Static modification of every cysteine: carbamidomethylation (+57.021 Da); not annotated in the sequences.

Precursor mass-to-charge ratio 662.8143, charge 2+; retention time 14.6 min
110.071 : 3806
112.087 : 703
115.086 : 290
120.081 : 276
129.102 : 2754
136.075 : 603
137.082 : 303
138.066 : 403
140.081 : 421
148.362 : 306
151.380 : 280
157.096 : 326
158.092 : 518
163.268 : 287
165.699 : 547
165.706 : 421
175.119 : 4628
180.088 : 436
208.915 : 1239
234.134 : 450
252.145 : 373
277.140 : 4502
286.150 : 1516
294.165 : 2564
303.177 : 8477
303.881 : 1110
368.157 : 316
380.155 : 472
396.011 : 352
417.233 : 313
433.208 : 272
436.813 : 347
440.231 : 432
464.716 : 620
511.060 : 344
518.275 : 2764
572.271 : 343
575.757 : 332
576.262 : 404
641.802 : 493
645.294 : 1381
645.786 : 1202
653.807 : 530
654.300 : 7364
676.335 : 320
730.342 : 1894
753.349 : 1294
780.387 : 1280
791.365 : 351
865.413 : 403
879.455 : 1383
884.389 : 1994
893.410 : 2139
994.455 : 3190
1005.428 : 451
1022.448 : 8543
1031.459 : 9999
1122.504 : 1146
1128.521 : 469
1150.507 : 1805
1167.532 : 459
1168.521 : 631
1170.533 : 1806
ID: HRFMSAYEQR - confident, 99%
Mass error: -0.1 ppm | Bond coverage: 7 of 9 | Protein match: Splicing factor 3A subunit 2 (SF3A2, Q15428) | Residues: 149-158 | Protein's organism: Homo sapiens | Precursor neutral mass: 1323.614 Da | Order taken from the database: H1-R2, S5-A6
What each peak is: 110.07 (imm H); 112.09 (imm R-17); 120.08 (imm F); 136.08 (imm Y); 158.09 (y1-17); 175.12 (y1); 277.14 (b2-17); 286.15 (y2-17); 294.17 (b2); 303.18 (y2); 572.27 (b4); 575.76 (b9^2); 576.26 (b9^2 13C); 653.81 (parent-18^2); 654.30 (parent-17^2); 730.34 (b6); 753.35 (y6); 865.41 (a7); 884.39 (y7); 893.41 (b7); 994.46 (a8); 1005.43 (b8-17); 1022.45 (b8); 1031.46 (y8); 1122.50 (a9); 1150.51 (b9); 1170.53 (y9-17)

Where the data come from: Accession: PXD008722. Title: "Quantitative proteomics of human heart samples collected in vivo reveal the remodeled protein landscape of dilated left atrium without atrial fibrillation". Organism of origin: Homo sapiens. The enzyme used for digestion was trypsin. The mass spectrometer used was Q Exactive, with HCD as the fragmentation method.